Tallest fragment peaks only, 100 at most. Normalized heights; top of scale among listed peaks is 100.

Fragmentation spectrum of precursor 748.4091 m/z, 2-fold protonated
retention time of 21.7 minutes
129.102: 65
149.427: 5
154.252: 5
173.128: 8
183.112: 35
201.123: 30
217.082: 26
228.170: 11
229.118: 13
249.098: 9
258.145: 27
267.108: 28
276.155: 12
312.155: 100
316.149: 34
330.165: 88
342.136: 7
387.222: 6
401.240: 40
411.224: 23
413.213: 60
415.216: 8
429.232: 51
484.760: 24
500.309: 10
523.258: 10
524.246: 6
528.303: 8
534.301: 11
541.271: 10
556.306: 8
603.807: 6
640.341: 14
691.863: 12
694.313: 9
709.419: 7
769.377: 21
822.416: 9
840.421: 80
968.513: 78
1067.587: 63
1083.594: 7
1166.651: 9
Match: LSEVVKAEVQHEK
P(correct): 99%
Modified residues: none | Calculated mass: 1494.8042 Da | Mass error: -0.4 ppm | Bond coverage: 11 of 12 | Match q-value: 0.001 | Protein: Mitochondrial acidic protein MAM33, putative (PF3D7_1434800, Q8ILB6) | Protein positions: 69-81 | Organism: Plasmodium falciparum | Observed mass: 1494.804 Da
Fragment annotation: 129.102 is y_1-H2O, 173.128 is a_2, 183.112 is b_2-H2O, 201.123 is b_2, 217.082 is SE internal, 228.170 is VK internal, 229.118 is EV internal, 249.098 is HE-H2O internal, 258.145 is y_2-H2O, 267.108 is HE internal, 276.155 is y_2, 312.155 is b_3-H2O, 316.149 is SEV internal, 330.165 is b_3, 401.240 is a_4, 411.224 is b_4-H2O, 413.213 is y_3, 415.216 is SEVV internal, 429.232 is b_4, 484.760 is y_8^2, 500.309 is a_5, 523.258 is y_4-H2O, 524.246 is y_4-NH3, 528.303 is b_5, 534.301 is y_9^2, 541.271 is y_4, 640.341 is y_5, 691.863 is y_12^2, 709.419 is b_7-H2O, 769.377 is y_6, 822.416 is y_7-H2O, 840.421 is y_7, 968.513 is y_8, 1067.587 is y_9, 1083.594 is b_10, 1166.651 is y_10

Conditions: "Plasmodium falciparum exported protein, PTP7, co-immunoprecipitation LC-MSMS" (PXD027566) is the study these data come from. Sampled organism(s): Plasmodium falciparum 3D7. Sample details: material: infected red blood cells, mid-trophozoite stage; genotype: PTP7-GFP endogenous tag; treatment: GFP-Trap pull-down of PTP7-GFP; time: mid-trophozoite stage; medium: RPMI 1640 with human serum and AlbuMAX II, human red blood cells; extract: co-immunoprecipitation eluate (GFP-Trap). Proteins were cut into peptides with trypsin. The measurements were made on Q Exactive HF.